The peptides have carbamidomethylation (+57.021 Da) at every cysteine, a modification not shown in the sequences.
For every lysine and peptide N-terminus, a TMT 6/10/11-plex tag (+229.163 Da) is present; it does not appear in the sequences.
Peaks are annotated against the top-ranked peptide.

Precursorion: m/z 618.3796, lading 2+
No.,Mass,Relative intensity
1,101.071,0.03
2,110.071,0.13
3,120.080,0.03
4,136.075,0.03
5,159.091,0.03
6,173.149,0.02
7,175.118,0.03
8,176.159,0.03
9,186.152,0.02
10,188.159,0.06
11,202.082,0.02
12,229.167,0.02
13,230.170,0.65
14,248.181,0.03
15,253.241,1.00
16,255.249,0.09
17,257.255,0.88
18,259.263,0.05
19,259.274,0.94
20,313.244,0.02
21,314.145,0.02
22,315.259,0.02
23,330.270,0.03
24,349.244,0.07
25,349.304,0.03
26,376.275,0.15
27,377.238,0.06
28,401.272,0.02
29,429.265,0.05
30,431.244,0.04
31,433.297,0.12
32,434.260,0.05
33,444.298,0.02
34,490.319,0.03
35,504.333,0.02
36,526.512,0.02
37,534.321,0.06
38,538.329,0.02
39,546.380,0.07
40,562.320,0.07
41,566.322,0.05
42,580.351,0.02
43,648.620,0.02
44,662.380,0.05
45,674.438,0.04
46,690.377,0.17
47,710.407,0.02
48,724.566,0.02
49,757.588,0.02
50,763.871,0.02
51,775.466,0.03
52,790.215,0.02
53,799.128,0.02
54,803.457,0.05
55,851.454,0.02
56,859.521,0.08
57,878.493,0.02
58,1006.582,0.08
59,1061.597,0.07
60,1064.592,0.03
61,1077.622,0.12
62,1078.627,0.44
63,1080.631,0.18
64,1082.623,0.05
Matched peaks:
101.071,Q immonium
120.080,F immonium
230.170,tag ion
349.244,a1+
376.275,y1+
377.238,b1+
433.297,y2+
434.260,b2+
534.321,a3+
546.380,y3+
562.320,b3+
662.380,a4+
674.438,y4+
690.377,b4+
775.466,a5+
803.457,b5+
859.521,y6+
Interpretation: FGQQLGK
Confidence: confident, 99%
PTMs: only the fixed ones
Chemical formula: C51[13C]8H96N12[15N]2O14
Monoisotopic mass: 1234.7440 Da
Share of listed intensity explained: 26%
Backbone bonds with an ion: 6 of 6
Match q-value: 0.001
Source protein: U5 small nuclear ribonucleoprotein 200 kDa helicase (MGAL_10B073814, A0A8B6CVL6)
Protein positions: 1400-1406
Neutral mass: 1234.745 Da
Stretches of unproven order: none

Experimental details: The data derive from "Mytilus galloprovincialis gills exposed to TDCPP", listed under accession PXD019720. Species: Mytilus galloprovincialis. The sample: run type: fraction series; material: gills; mixed conditions: control, solvent control (acetone) and TDCPP 10 µg/L at 7 and 28 days; extract: high pH reversed-phase peptide fraction; fraction: fraction 7. Protein digestion was performed with trypsin. The measurements were made on LTQ Orbitrap Elite.